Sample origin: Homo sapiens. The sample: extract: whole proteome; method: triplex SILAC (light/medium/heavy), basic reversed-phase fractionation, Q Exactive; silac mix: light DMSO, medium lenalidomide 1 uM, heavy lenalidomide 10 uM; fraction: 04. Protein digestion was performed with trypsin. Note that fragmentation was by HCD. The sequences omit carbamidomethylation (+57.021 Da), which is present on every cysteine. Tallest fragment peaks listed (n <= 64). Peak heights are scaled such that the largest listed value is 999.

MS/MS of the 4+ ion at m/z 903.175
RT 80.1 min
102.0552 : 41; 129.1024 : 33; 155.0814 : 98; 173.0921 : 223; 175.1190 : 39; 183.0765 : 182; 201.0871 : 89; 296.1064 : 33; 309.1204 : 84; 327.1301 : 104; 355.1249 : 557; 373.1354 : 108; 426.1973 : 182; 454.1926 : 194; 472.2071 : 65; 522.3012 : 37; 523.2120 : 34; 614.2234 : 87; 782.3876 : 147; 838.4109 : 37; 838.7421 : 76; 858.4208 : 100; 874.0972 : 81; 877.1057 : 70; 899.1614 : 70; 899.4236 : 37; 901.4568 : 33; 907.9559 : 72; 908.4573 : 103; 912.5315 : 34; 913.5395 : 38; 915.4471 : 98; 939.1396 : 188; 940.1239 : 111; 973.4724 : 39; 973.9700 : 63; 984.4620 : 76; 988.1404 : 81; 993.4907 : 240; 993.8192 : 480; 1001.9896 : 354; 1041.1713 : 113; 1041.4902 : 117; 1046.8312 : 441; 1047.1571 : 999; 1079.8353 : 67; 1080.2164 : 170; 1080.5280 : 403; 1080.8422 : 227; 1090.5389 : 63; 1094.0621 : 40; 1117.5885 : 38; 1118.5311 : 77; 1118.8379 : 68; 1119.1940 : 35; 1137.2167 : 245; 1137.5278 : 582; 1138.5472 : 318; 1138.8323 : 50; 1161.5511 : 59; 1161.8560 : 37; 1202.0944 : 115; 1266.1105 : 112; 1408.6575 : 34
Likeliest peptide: EAGDVCYADVQKDGVGMVEYLRKEDMEYALR
Match confidence: very strong
Not ruled out: none
Molecular formula: C154H241N41O53S3; Calculated mass: 3608.6586 Da; Bond coverage: 15 of 30; From protein: Serine/arginine-rich splicing factor 9 (SRSF9, Q13242); Protein positions: 133-163; Species: Homo sapiens; Stretches of unproven order: E1-A2, G3-D4, V10-K12, D13-V15, E19-D25, M26-E27, Y28-L30
Annotated peaks:
102.0552 : 41 = a1; 129.1024 : 33 = n/a; 155.0814 : 98 = n/a; 173.0921 : 223 = a2; 175.1190 : 39 = y1; 183.0765 : 182 = b2-H2O; 201.0871 : 89 = b2; 296.1064 : 33 = n/a; 309.1204 : 84 = n/a; 327.1301 : 104 = n/a; 355.1249 : 557 = b4-H2O; 373.1354 : 108 = b4; 426.1973 : 182 = n/a; 454.1926 : 194 = b5-H2O; 472.2071 : 65 = b5; 522.3012 : 37 = y4; 523.2120 : 34 = n/a; 614.2234 : 87 = b6-H2O; 782.3876 : 147 = y6; 838.4109 : 37 = n/a; 838.7421 : 76 = n/a; 858.4208 : 100 = y13^2+; 874.0972 : 81 = n/a; 877.1057 : 70 = y22^3+; 899.1614 : 70 = n/a; 899.4236 : 37 = n/a; 901.4568 : 33 = n/a; 907.9559 : 72 = y14^2+; 908.4573 : 103 = y14^2+ M+1; 912.5315 : 34 = n/a; 913.5395 : 38 = n/a; 915.4471 : 98 = y23^3+; 939.1396 : 188 = y24^3+; 940.1239 : 111 = n/a; 973.4724 : 39 = y15^2+; 973.9700 : 63 = y15^2+ M+1; 984.4620 : 76 = n/a; 988.1404 : 81 = n/a; 993.4907 : 240 = y25^3+; 993.8192 : 480 = y25^3+ M+1; 1001.9896 : 354 = y16^2+; 1041.1713 : 113 = n/a; 1041.4902 : 117 = n/a; 1046.8312 : 441 = y26^3+; 1047.1571 : 999 = y26^3+ M+1; 1079.8353 : 67 = y27^3+; 1080.2164 : 170 = n/a; 1080.5280 : 403 = n/a; 1080.8422 : 227 = n/a; 1090.5389 : 63 = n/a; 1094.0621 : 40 = n/a; 1117.5885 : 38 = n/a; 1118.5311 : 77 = n/a; 1118.8379 : 68 = n/a; 1119.1940 : 35 = n/a; 1137.2167 : 245 = y29^3+; 1137.5278 : 582 = y19^2+; 1138.5472 : 318 = n/a; 1138.8323 : 50 = n/a; 1161.5511 : 59 = n/a; 1161.8560 : 37 = n/a; 1202.0944 : 115 = n/a; 1266.1105 : 112 = n/a; 1408.6575 : 34 = n/a